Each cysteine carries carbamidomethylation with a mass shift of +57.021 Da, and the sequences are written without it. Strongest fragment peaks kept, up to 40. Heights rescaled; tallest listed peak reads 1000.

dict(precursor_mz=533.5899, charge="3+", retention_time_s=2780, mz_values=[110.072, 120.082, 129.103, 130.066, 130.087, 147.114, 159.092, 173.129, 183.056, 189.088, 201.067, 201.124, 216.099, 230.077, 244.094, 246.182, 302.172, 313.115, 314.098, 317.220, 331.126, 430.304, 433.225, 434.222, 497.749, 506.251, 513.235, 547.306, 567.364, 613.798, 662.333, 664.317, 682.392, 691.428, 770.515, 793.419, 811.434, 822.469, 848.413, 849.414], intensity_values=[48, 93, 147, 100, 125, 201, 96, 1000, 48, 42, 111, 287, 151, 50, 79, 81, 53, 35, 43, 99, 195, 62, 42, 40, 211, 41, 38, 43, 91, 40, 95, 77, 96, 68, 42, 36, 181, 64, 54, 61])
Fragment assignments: 147.114 (y(1) +K) | 246.182 (y(2) +V) | 317.220 (y(3) +A) | 430.304 (y(4) +L) | 567.364 (y(5) +H) | 682.392 (y(6) +D) | 811.434 (y(7) +E) | 613.798 (y(10)^2 +NDW) | 664.317 (y(11)^2 +T) | 129.103 (y(1)-H2O) | 130.087 (y(1)-NH3) | 793.419 (y(7)-H2O) | 313.115 (int(TND-H2O)) | 331.126 (int(TND)) | 110.072 (imm H) | 159.092 (imm W)
Candidate peptides: {"(carb)-N(deam)LTNDWEDHLAVK": "98%"}
Mods: carbamylation on the N-terminus and deamidation on N1 | Precursor error: +6.6 ppm | Explained intensity: 36% | Cleavages seen: 9 of 12 | Protein: Heat shock protein HSP 90-alpha A2 (HSP90AA2P, Q14568) | Position in protein: 314-326 | Neutral mass: 1597.748 Da

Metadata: Species: Homo sapiens. enzyme=trypsin. Frag. method: HCD.